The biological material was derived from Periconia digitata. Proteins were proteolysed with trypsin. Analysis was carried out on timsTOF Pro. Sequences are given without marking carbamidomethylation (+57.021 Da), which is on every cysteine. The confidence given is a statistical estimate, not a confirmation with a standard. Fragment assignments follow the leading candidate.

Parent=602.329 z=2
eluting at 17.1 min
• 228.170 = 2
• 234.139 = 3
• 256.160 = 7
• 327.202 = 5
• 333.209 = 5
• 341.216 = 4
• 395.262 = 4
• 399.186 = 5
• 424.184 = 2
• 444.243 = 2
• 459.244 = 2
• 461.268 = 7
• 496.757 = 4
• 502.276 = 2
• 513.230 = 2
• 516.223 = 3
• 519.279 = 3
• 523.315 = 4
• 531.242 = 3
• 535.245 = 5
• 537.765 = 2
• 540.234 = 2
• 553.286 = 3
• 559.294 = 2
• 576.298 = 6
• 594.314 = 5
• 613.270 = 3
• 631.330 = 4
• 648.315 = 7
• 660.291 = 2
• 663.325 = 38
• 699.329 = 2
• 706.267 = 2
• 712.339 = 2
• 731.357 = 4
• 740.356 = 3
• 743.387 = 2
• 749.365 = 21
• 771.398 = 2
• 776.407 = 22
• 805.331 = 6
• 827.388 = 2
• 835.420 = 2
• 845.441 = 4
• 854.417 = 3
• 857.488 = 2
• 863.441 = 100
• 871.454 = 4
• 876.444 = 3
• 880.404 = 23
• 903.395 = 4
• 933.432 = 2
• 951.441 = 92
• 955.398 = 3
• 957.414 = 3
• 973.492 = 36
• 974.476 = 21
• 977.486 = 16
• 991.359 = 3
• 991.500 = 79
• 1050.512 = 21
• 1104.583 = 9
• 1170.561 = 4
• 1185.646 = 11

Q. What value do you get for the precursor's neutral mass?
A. 1202.643 Da, from (m/z − 1.00728) × 2.

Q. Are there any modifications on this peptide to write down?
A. None to report.

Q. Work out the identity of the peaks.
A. 863.441 y8, 991.500 y9, 663.325 y6, 973.492 y9-H2O, 776.407 y7, 974.476 y9-NH3, 1104.583 y10, 461.268 y4, 576.298 y5, 333.209 y3, 341.216 b3, 523.315 b5-H2O, 871.454 b8, 854.417 b8-NH3, 444.243 y4-NH3, 743.387 b7

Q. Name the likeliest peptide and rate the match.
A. VLQSLSDQVSK
Certainty: 99%
Alternatives: none

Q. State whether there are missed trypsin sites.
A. There are none.

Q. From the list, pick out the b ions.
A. b3, b7 and b8.

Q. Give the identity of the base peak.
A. m/z 863.441 represents y8, namely the last 8 residues (SLSDQVSK), charge 1+.

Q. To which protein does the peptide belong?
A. EDC4-like protein pdc1 beta-propeller domain-containing protein (PDIGIT_LOCUS6962, A0A9W4UDB8), residues 1182 to 1192.